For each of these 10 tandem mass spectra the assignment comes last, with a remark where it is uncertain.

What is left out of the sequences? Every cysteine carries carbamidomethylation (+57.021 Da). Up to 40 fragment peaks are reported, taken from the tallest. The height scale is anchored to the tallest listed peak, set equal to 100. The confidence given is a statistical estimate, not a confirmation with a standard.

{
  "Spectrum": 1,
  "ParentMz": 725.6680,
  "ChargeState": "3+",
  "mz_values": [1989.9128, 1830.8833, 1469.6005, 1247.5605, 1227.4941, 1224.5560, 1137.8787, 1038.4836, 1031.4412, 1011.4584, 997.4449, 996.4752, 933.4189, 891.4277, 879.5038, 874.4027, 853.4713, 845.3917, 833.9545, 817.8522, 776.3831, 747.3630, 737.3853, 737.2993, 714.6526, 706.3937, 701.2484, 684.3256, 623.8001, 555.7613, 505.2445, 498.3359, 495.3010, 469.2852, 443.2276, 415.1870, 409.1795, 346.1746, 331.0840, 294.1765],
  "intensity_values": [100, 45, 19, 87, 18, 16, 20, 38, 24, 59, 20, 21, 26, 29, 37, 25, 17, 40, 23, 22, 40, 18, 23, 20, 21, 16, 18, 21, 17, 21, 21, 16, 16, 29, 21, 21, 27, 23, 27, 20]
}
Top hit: GQCDLELINVCNENSLFK plus a sodium ion in place of a proton (+21.982 Da), site not determined - tentative, 40%
Fragment ions:
- 1989.91: y16
- 1011.46: y8
- 933.42: b8-H2O
- 737.39: y6
- 555.76: y9(2+)
- 294.18: y2
- 1224.56: y10

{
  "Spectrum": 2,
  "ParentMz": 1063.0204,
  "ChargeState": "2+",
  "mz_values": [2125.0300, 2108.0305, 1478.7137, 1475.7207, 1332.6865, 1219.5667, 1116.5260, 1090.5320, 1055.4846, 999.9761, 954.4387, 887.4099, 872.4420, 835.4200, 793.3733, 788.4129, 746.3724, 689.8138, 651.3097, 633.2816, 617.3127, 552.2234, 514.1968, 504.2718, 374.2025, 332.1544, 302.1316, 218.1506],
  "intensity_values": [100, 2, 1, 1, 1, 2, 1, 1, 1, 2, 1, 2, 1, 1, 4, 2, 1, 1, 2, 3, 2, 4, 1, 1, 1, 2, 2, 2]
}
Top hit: FTTSDVAAIETDKEGVQN(+0.98)AK - leaning, 70%; FTTSDVAAIETDKEGVQ(+0.98)NAK - doubtful, 15%
Same sequence; the site is what is uncertain.
Fragment ions, assuming the first:
- 2125.03: p
- 793.37: b8
- 552.22: b5
- 633.28: b6-H2O
- 651.31: b6
- 218.15: y2
- 1219.57: y11
- 332.15: b3-H2O
- 1332.69: y12
- 954.44: b18(2+)
- 746.37: y7
- 1090.53: y10

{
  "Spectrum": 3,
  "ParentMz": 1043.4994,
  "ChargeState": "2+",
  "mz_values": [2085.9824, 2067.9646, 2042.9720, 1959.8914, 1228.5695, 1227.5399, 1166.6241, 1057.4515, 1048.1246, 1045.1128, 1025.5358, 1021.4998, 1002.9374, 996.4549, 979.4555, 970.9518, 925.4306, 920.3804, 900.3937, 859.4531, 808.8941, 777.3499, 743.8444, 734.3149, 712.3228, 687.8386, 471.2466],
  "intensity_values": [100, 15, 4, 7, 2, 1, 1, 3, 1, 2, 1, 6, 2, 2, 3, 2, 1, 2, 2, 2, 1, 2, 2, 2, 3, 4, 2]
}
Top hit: KNLDSTTVAVHGEEIYCK with a sodium ion in place of a proton (+21.982 Da); the site is not settled - tentative, 40%
Fragment ions:
- 2085.98: p
- 687.84: b13(2+)
- 979.46: y17(2+)
- 1057.45: y8
- 712.32: y5
- 859.45: b8
- 920.38: y7
- 970.95: y17-NH3(2+)
- 743.84: b14-NH3(2+)
- 1227.54: y10
- 808.89: b15(2+)
- 1166.62: b11

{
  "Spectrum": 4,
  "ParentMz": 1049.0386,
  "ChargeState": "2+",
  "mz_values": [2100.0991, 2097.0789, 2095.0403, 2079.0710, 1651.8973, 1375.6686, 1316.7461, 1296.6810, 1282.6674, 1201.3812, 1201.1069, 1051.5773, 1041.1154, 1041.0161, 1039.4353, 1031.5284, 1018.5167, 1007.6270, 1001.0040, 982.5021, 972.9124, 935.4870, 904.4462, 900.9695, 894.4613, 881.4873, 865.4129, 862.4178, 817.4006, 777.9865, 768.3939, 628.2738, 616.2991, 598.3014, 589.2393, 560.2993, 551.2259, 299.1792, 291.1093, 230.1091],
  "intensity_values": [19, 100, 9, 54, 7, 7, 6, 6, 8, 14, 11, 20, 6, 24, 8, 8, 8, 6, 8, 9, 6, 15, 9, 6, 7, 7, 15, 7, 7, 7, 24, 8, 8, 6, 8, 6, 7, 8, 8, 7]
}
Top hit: QTISNACGTIGLIHAIANN(+0.98)K - tentative, 55%; QTISNACGTIGLIHAIAN(+0.98)NK - doubtful, 10%
Same sequence; the site is what is uncertain.
Fragment ions, assuming the first:
- 768.39: y7
- 1051.58: y10
- 230.11: b2
- 817.40: b16-NH3(2+)
- 881.49: y8
- 560.30: y5

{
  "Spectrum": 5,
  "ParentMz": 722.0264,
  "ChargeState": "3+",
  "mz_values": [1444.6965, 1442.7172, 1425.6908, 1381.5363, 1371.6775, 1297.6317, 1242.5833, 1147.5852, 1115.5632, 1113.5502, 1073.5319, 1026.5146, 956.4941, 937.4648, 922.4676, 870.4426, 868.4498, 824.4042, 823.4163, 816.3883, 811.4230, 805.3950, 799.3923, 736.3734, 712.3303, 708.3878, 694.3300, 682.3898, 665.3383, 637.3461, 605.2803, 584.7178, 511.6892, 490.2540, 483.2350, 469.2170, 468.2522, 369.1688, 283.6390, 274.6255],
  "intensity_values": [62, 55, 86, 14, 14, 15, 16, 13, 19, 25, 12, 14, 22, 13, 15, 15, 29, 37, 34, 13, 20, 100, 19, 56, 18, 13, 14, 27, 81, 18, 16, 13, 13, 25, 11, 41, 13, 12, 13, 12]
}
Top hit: (+26.02)-HAFSPVASVESASGETLHSPK - fairly confident, 85%
Mods: an acetaldehyde adduct on the N-terminus
Fragment ions:
- 805.40: b8-H2O
- 665.34: b6
- 736.37: b7
- 469.22: b4
- 823.42: b8
- 868.45: y8
- 682.39: y6
- 1113.55: y11
- 811.42: y7
- 637.35: a6
- 1242.58: y12
- 922.47: b9
- 1026.51: y10
- 937.46: y9-H2O
- 468.25: y4
- 283.64: b5(2+)

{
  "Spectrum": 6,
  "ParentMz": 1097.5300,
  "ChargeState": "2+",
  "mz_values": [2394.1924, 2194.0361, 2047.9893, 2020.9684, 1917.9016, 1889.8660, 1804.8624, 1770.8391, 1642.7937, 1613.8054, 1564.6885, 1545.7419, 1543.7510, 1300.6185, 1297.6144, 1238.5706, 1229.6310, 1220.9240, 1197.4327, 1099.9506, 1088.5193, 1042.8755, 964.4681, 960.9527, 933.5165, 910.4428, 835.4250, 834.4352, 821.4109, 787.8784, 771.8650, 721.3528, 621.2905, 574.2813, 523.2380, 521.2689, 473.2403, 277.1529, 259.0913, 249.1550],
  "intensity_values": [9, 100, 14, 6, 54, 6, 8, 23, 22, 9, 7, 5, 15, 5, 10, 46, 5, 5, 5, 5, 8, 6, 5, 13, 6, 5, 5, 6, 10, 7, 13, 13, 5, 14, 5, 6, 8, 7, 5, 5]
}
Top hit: YLPAEFLVDHPEYPFVEE - fairly confident, 85%
Mods: none
Fragment ions:
- 2194.04: p
- 1917.90: y16
- 574.28: b5
- 721.35: b6
- 473.24: PFVE internal
- 1088.52: p-H2O(2+)
- 277.15: b2
- 787.88: b13(2+)
- 933.52: b8
- 834.44: b7
- 259.09: y2-H2O
- 523.24: y4
- 249.16: a2

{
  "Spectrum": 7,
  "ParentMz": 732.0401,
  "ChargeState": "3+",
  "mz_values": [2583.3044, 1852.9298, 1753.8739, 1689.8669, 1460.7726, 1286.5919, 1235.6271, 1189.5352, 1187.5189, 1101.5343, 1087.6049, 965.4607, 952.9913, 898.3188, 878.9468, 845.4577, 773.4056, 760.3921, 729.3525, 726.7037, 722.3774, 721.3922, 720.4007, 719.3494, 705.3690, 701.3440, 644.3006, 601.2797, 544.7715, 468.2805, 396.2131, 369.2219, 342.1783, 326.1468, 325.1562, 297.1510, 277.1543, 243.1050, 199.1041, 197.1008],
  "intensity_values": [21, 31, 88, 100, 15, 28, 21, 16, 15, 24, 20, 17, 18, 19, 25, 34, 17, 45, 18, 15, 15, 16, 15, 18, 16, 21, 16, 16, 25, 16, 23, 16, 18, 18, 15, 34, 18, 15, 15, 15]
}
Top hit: QNVVPTVVAVGGDVDM(+15.99)DVLTK + a sodium ion in place of a proton (+21.982 Da) (site open) - tentative, 40%
Fragment ions:
- 1689.87: y17-CH4SO
- 1753.87: y17
- 1852.93: y18
- 1286.59: y12
- 342.18: b3
- 773.41: y7-CH4SO
- 721.39: b7-NH3
- 468.28: PTVVA internal
- 1187.52: y11
- 243.11: b2
- 325.16: b3-NH3
- 720.40: b7-H2O
- 722.38: y6

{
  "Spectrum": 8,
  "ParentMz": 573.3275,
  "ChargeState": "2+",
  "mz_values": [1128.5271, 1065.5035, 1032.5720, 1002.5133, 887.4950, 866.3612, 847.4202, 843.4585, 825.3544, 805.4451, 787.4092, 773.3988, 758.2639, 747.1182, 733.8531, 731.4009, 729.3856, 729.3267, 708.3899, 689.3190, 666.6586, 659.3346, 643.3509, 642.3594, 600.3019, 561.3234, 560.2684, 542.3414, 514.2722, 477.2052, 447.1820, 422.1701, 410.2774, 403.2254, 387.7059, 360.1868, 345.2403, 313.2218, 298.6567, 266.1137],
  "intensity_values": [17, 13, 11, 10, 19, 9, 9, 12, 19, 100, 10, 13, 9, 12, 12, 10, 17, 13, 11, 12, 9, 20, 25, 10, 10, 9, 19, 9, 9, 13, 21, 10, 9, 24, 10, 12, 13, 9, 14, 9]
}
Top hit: IAGVPYGELVK - fairly confident, 85%
Mods: none
Fragment ions:
- 805.45: y7
- 403.23: y7(2+)
- 560.27: PYGEL internal
- 887.50: y8-NH3
- 1032.57: y10
- 708.39: y6

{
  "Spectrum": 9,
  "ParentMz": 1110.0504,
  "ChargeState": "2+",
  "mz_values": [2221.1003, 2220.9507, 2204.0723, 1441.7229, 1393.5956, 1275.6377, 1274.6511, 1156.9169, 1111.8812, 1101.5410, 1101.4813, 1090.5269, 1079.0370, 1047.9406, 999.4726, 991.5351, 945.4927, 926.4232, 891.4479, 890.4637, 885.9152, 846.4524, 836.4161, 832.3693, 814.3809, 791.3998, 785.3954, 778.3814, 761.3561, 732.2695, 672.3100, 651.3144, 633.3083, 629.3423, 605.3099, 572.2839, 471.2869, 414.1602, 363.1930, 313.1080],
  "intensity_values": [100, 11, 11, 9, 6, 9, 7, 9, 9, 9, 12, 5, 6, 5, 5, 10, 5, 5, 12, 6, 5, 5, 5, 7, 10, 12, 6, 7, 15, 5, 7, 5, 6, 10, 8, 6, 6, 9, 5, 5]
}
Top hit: TDNTLGTEIAIEDQICQGLK - fairly confident, 90%
Mods: only the fixed ones
Fragment ions:
- 1101.54: p-NH3(2+)
- 414.16: b4-H2O
- 605.31: y5
- 832.37: b8
- 1274.65: y11
- 846.45: y7
- 1090.53: y9
- 999.47: b10-NH3

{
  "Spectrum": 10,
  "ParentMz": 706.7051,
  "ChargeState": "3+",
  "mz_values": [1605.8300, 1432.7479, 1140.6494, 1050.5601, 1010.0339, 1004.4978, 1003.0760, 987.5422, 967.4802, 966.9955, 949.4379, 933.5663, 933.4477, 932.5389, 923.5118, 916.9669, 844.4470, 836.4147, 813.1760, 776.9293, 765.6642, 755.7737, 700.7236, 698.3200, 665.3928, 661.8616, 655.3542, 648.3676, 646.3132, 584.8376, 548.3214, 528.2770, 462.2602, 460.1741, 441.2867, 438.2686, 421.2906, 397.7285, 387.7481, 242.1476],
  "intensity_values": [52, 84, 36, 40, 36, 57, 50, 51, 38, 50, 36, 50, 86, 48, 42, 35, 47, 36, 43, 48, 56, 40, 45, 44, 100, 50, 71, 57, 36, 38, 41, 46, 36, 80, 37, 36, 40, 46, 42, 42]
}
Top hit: IATPQIVIN(+0.98)YAMFLEEHK - doubtful, 30%; IATPQ(+0.98)IVINYAMFLEEHK - doubtful, 15%
Same sequence; the site is what is uncertain.
Fragment ions, assuming the first:
- 933.45: y7
- 1004.50: y8
- 967.48: y16(2+)
- 916.97: y15(2+)

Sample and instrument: The sample originates from Mus musculus. Sperm lysed in 8 M urea with protease inhibitors, sonicated, BCA-quantified, trypsin-digested, TMT-labelled; UPLC coupled to timsTOF Pro; MaxQuant search against UniProt mouse. The digest was prepared with trypsin. Acquisition was done on timsTOF Pro. These are deconvoluted peaks, so an ion of higher charge, the precursor included, can appear at its 1+ m/z.